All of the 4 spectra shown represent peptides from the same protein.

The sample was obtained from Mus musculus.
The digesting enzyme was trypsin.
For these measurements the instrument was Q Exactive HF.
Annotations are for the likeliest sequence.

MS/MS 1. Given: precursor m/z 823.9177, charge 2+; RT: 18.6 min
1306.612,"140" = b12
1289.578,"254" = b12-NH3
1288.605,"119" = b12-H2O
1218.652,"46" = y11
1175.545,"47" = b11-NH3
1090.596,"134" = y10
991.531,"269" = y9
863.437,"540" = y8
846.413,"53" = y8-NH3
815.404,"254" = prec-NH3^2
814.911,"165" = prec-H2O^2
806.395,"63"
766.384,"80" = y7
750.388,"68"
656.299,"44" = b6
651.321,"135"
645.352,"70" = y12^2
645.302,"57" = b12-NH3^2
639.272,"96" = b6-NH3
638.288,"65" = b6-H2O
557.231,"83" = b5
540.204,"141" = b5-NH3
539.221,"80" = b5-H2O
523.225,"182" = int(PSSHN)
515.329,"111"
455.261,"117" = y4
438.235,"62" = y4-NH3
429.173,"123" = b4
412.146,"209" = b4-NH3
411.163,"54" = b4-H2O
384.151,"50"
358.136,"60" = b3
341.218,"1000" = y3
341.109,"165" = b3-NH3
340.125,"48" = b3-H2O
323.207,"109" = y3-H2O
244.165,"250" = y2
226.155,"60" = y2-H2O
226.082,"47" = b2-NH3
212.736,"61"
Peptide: QNDAQVKPSSHNPPK
How sure: confident, 99%

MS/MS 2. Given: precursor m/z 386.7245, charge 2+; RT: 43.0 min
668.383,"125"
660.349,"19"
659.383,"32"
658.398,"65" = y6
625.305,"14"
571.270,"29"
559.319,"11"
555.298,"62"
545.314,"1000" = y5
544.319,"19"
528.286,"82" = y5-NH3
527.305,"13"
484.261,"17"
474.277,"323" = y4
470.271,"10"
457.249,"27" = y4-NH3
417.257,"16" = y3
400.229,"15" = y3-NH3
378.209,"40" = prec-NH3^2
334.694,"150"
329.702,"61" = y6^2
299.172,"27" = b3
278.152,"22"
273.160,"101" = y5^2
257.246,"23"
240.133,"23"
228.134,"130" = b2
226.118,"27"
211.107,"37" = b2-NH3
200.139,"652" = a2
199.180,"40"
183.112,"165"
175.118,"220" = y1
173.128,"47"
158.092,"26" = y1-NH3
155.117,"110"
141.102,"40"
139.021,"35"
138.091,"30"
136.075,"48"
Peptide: NLAGNKR
How sure: confident, 99%

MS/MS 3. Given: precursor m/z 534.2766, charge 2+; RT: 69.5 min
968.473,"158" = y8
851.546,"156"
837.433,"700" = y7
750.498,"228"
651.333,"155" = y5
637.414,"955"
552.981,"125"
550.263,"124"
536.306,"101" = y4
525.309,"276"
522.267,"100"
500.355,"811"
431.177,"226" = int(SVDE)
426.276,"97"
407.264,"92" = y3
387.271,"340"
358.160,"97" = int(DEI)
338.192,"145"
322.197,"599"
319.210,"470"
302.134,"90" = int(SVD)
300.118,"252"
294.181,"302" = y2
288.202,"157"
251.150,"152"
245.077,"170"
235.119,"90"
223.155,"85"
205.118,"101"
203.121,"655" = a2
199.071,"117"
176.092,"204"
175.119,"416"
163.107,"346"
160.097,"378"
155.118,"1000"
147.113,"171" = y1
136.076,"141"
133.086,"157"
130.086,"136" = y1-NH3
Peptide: VMSVDEIFK
How sure: confident, 99%

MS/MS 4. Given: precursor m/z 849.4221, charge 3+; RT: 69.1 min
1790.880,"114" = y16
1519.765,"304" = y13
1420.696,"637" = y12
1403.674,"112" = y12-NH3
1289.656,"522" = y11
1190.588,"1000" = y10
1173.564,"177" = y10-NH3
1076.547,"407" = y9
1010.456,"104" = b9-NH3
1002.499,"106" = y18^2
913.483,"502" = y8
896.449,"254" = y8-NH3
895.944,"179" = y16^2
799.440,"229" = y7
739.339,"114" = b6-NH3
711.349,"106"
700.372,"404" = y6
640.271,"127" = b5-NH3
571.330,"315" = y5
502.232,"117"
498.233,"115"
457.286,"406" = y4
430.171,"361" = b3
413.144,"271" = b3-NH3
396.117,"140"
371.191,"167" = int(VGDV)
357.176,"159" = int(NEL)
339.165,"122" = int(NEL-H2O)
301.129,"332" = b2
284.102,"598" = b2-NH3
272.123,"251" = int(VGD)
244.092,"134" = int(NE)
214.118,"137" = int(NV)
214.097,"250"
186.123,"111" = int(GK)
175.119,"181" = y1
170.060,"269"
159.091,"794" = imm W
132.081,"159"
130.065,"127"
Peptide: WNELNVGDVVMVNYNVENPGKR
How sure: confident, 99%

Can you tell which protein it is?
E3 ubiquitin-protein ligase UHRF2 (Uhrf2, Q7TMI3).

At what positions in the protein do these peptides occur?
QNDAQVKPSSHNPPK (85-99), WNELNVGDVVMVNYNVENPGKR (240-261), VMSVDEIFK (300-308), NLAGNKR (515-521).

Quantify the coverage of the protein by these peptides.
The covered part amounts to 53 of 803 residues (7%).